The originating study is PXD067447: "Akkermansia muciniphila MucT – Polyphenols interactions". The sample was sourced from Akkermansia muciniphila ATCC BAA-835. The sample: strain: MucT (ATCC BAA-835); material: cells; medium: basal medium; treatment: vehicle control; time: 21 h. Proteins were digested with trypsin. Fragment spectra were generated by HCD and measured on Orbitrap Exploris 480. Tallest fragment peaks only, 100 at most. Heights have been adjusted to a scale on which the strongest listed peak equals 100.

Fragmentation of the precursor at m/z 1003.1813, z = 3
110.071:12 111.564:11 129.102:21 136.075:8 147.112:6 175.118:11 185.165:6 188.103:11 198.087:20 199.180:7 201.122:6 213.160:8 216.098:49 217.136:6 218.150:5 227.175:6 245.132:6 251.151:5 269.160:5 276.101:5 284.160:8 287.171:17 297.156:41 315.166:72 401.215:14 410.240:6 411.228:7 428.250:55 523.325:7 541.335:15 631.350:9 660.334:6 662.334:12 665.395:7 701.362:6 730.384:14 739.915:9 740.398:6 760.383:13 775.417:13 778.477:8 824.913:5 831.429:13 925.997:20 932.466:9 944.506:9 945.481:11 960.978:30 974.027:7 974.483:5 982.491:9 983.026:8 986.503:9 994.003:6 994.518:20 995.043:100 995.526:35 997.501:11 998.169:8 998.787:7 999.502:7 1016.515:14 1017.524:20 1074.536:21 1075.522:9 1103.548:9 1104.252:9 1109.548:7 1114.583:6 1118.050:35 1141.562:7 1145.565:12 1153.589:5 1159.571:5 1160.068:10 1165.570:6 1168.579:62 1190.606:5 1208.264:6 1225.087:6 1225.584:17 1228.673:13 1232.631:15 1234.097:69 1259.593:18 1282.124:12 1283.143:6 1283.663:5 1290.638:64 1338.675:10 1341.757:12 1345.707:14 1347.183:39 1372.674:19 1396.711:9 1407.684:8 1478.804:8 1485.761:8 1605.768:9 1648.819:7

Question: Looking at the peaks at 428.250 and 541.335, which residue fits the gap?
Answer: gap=113.085; residue=leucine or isoleucine (L/I); residue mass=113.084

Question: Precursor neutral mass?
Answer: Neutral mass = 3 × (m/z − 1.00728) = 3006.522 Da.

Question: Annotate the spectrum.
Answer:
ion	m/z
y1-18	129.102
Y immonium	136.075
y1	147.112
int(VI-28)	185.165
a2	188.103
b2-18	198.087
int(II-28)	199.180
y2-17	201.122
int(VI)	213.160
b2	216.098
int(IM-28)	217.136
y2	218.150
int(II)	227.175
int(IM)	245.132
a3	287.171
b3-18	297.156
b3	315.166
b4-18	410.240
b4-17	411.228
b4	428.250
b5-18	523.325
b5	541.335
y5	631.350
y6	760.383
y14^2	824.913
y7	831.429
y16^2	932.466
y8	945.481
y17^2	960.978
b9	974.483
precursor-17^3	997.501
y9	1016.515
y18^2	1017.524
y19^2	1074.536
y20-17^2	1109.548
y20^2	1118.050
y10	1145.565
y21-18^2	1159.571
y21-17^2	1160.068
y21^2	1168.579
y22-18^2	1225.087
y22-17^2	1225.584
y22^2	1234.097
y11	1259.593
y23-17^2	1282.124
y23^2	1290.638
y24-17^2	1338.675
y24^2	1347.183
y12	1372.674
y25^2	1396.711
y13	1485.761
y14	1648.819

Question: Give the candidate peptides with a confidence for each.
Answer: NTVIIMTSNIGSQYILNEANAEQREAK - 99%
Another precursor seems to contribute: LAQFEASRLTDLPICMAK (2+, m/z 1004.03): b6 660.334, y6 662.334, y7 775.417, b11 1232.631, b12 1345.707